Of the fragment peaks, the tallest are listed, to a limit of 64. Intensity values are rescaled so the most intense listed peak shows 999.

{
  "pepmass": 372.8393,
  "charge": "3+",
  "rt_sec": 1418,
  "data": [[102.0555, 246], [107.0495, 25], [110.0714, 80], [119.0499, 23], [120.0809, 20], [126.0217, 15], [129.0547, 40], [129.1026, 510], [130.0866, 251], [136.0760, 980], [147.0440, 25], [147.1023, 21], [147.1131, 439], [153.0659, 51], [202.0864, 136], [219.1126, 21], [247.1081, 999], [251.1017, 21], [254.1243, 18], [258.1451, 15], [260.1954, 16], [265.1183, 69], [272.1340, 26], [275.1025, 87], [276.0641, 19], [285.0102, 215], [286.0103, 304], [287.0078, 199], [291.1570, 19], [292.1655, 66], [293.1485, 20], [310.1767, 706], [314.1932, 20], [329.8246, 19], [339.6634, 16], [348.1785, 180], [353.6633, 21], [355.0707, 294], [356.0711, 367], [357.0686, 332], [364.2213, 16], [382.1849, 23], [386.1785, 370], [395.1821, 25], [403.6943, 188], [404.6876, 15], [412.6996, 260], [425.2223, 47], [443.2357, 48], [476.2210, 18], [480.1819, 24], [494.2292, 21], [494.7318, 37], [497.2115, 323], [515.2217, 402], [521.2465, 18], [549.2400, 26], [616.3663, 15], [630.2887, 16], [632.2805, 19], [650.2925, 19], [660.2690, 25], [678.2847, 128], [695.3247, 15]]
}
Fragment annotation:
y1+ +K: 147.1131
y2+ +Y: 310.1767
y4++ +RD: 291.1570
y5++ +N: 348.1785
y6++ +E: 412.6996
y7++ +Y: 494.2292
y7+++: 329.8246
y1-H2O+: 129.1026
y1-NH3+: 130.0866
y2-H2O+: 292.1655
y2-NH3+: 293.1485
y5-NH3++: 339.6634
y6-H2O++: 403.6943
b2-H2O+: 275.1025
a1+: 102.0555
a2+: 265.1183
int NRD: 386.1785
int ENRD: 515.2217
int NRDY: 549.2400
imm. Y: 136.0760
Potential peptides:
#1 EYENRDYK (prob. 99%)
Modified residues: none
Elemental formula: C48H69N13O18
Monoisotopic mass: 1115.4884 Da
Precursor error: +6.9 ppm
Cleavages seen: 6 of 7
Source protein: Synergin gamma (SYNRG, Q9UMZ2)
Precursor neutral mass: 1115.496 Da

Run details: Sample organism: Homo sapiens. Digestion of the proteins employed trypsin. Precursors were fragmented using HCD.